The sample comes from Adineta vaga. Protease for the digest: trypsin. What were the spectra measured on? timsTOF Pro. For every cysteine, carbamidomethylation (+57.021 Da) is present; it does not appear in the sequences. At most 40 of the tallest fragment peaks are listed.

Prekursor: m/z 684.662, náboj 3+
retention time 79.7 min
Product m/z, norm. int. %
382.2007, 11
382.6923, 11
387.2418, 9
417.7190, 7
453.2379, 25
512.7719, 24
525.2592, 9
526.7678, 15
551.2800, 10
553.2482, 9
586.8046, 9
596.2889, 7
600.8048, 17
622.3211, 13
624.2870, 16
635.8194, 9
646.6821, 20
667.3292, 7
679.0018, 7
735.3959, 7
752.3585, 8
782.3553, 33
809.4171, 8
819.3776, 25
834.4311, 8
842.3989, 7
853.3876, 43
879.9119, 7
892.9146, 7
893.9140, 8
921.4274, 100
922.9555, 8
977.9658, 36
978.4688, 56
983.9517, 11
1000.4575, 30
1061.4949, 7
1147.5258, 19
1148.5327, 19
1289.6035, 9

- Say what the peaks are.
  382.20: b8²⁺
417.72: b9²⁺
453.24: b10²⁺
526.77: b11²⁺
551.28: y4
622.32: y5
635.82: b13²⁺
679.00: precursor-NH3³⁺
782.36: y6
819.38: y15²⁺
834.43: b9
853.39: y7
879.91: b17²⁺
892.91: y16²⁺
921.43: y17²⁺
977.97: y18²⁺
978.47: y18²⁺ isotope
1000.46: y8
1147.53: y9
1148.53: y9 isotope
1289.60: y11

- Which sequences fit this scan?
  PLGFGGPHAAFFACAEQFK
ID confidence: 99%
Alternatives: none close